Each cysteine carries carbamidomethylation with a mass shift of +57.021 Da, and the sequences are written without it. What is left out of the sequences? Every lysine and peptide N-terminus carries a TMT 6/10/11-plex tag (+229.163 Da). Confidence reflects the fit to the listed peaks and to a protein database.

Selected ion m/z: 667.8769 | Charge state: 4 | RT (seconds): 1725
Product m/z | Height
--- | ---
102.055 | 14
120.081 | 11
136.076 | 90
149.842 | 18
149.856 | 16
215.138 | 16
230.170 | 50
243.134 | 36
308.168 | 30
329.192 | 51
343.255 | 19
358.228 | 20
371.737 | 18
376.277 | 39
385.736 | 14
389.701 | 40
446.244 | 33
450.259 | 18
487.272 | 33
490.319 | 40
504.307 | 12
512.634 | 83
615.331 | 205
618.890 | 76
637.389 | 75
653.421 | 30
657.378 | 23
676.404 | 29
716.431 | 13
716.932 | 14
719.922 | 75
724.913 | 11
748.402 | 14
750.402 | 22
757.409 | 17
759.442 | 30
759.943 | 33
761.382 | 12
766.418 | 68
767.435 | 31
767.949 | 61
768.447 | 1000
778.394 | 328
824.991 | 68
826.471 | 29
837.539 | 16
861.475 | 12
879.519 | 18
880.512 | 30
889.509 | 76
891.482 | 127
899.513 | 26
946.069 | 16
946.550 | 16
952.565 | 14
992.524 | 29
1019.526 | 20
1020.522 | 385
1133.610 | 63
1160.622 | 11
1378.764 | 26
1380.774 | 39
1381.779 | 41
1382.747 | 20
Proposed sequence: QEQYLEIPSDKIEFNK, very high
Calculated monoisotopic mass: 2667.4728 Da; Explained intensity: 79%; Backbone bonds with an ion: 14 of 15; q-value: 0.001; Observed mass: 2667.478 Da
Ion assignments:
376.277,y(1)
490.319,y(2)
637.389,y(3)
879.519,y(5)
618.890,y(6)^2+
676.404,y(7)^2+
719.922,y(8)^2+
768.447,y(9)^2+
512.634,y(9)^3+
824.991,y(10)^2+
889.509,y(11)^2+
358.228,b(1)
487.272,b(2)
615.331,b(3)
778.394,b(4)
891.482,b(5)
1020.522,b(6)
1133.610,b(7)
759.442,y(9)-H2O^2+
880.512,y(11)-H2O^2+
750.402,a(4)
992.524,a(6)
215.138,internal LE-CO
243.134,internal LE
657.378,internal PSDK
102.055,imm E
120.081,imm F
136.076,imm Y
230.170,cleaved tag
759.943,y(9)-H2O^2+ M+1

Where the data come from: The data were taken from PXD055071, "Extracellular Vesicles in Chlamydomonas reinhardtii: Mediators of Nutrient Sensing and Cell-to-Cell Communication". The sample was prepared from Chlamydomonas reinhardtii. Experimental condition: material: extracellular vesicles from culture medium. Digestion was done with trypsin. The instrument was Orbitrap Fusion, and the fragmentation method was HCD.